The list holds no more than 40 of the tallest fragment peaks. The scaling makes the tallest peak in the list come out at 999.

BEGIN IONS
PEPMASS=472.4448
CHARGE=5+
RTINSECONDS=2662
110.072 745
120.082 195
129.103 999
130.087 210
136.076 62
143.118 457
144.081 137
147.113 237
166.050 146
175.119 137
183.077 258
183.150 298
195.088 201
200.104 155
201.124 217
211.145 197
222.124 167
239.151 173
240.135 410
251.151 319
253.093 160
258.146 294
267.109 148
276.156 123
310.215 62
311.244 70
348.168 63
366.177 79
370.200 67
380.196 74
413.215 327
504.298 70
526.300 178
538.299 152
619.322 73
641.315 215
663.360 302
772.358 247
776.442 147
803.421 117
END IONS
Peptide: AQKPLVGHNMMM[+15.9949]DLLHLHEK, 35%; or AQKPLVGHNMM[+15.9949]MDLLHLHEK, 30%; or AQKPLVGHNM[+15.9949]MMDLLHLHEK, 25%
Same sequence; the site is what is uncertain.
Source protein: Poly(A)-specific ribonuclease PNLDC1 (PNLDC1, Q8NA58) | Residues: 248-267 | Taxon: Homo sapiens | Measured neutral mass: 2357.188 Da
What each peak is for the leading candidate: [(110.072, "imm. H"), (129.103, "y1-H2O"), (130.087, "y1-NH3"), (147.113, "y1"), (183.077, "b2-NH3"), (200.104, "b2"), (258.146, "y2-H2O"), (276.156, "y2"), (310.215, "internal PLV"), (380.196, "internal LHE"), (413.215, "y3"), (526.300, "y4"), (663.360, "y5"), (776.442, "y6")]

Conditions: Species of origin: Homo sapiens. Protease for the digest: trypsin. Fragmentation used: HCD.